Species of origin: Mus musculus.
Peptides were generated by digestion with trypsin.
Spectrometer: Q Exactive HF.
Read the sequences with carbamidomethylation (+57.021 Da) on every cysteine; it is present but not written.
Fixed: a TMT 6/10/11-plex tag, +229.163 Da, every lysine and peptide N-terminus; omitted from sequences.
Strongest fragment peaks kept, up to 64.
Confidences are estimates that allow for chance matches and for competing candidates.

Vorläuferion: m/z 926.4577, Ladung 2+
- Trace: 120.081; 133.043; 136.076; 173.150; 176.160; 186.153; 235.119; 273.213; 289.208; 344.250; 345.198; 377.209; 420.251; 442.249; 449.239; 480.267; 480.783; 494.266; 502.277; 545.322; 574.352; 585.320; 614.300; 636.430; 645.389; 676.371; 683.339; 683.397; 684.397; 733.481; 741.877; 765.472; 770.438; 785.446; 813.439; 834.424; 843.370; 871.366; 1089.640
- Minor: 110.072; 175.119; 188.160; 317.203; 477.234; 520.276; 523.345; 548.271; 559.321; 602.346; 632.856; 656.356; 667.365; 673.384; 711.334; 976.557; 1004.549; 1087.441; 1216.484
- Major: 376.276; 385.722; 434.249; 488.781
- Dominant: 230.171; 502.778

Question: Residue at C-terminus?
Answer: K (lysine).

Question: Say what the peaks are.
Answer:
- y1, 376.276
- y2, 523.345
- y3, 636.430
- y4, 765.472
- b1, 317.203
- b2, 477.234
- b3, 548.271
- b4, 711.334
- b5, 871.366
- b7, 1087.441
- b8, 1216.484
- a1, 289.208
- a2, 449.239
- a3, 520.276
- a4, 683.339
- a5, 843.370
- imm. F, 120.081
- imm. C(cam), 133.043
- imm. Y, 136.076
- intact tag, 230.171

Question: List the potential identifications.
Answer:
* SCAYCTDELFK: very strong, 99%

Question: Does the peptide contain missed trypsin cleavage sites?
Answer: The peptide contains none.

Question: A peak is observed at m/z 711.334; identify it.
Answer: Peak at m/z 711.334, assigned b4: the first 4 residues (SCAY), charge 1+.

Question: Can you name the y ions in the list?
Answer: y1, y2, y3 and y4.

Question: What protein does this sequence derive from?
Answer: Integrin beta-4 (Itgb4, A2A863), residues 48 to 58.